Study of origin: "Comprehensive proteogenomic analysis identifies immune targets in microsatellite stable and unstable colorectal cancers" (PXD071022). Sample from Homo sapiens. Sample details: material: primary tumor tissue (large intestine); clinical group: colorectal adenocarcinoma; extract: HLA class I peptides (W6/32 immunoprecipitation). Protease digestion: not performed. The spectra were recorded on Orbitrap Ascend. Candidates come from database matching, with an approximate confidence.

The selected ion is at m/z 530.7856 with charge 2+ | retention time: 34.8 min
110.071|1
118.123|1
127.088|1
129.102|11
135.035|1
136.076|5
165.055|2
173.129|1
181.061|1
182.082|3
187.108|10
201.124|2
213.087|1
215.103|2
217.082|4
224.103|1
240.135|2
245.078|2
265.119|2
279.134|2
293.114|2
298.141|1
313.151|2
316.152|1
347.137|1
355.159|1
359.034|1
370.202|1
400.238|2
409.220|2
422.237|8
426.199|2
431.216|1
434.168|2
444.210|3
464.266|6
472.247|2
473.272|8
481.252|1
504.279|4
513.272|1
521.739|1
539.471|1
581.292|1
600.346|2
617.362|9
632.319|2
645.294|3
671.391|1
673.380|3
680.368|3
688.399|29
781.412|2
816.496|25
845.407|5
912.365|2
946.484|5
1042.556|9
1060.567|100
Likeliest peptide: DEKALRETV (99%)
Chemical formula: C44H77N13O17
Calculated monoisotopic mass: 1059.5560 Da
Precursor error: +0.6 ppm
Matched intensity: 64%
Backbone bonds with an ion: 6 of 8
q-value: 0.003
Protein match: Lysine-specific demethylase 5B (KDM5B, Q9UGL1)
Organism: Homo sapiens
Peak labels: 504.28 -> y4 | 617.36 -> y5 | 688.40 -> y6 | 816.50 -> y7 | 473.27 -> y8(2+) | 245.08 -> b2 | 444.21 -> b4 | 472.25 -> b8(2+) | 201.12 -> y2-H2O | 400.24 -> y7-NH3(2+) | 464.27 -> y8-H2O(2+) | 355.16 -> b3-H2O | 426.20 -> b4-H2O | 217.08 -> a2 | 1060.57 -> p